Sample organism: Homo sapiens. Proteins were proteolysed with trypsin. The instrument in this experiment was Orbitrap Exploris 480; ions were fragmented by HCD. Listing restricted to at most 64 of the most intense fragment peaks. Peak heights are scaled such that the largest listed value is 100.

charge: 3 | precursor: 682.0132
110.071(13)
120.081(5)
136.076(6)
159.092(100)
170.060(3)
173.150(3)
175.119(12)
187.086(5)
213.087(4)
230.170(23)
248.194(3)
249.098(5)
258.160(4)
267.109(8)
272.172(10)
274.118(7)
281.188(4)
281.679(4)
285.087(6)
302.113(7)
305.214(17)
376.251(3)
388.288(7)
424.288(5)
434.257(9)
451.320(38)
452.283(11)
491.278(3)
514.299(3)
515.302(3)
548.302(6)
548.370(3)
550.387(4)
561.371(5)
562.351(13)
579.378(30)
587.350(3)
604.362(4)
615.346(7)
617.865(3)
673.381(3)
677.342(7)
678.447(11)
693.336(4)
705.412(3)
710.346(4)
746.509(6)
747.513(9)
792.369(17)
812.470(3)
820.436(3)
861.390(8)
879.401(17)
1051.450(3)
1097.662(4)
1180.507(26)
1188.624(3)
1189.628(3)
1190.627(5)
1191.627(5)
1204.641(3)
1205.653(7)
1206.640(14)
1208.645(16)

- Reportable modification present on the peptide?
  Yes, namely a TMTpro tag on the N-terminus and a TMTpro tag on K11.

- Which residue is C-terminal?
  K, lysine.

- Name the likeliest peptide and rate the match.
  (+304.21)-ENEDSWDWVQK(+304.21)
ID confidence: near certain, 99%
Also possible: none close

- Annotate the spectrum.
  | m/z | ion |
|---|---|
| 159.092 | imm(W) |
| 274.118 | internal-SW |
| 281.679 | y2-NH3(2+) |
| 302.113 | internal-WD |
| 305.214 | intact tag |
| 434.257 | b1 |
| 451.320 | y1 |
| 548.302 | b2 |
| 561.371 | y2-H2O |
| 562.351 | y2-NH3 |
| 579.378 | y2 |
| 677.342 | b3 |
| 678.447 | y3 |
| 792.369 | b4 |
| 861.390 | b5-H2O |
| 879.401 | b5 |
| 1180.507 | b7 |
Further peaks fit a co-eluting peptide: (+304.21)-EGITDTAQTIYETAAR, charge 3, m/z 682.02; its peaks: y1 175.119, b2 491.278, b3 604.362, b4 705.412, y6 710.346, b5 820.436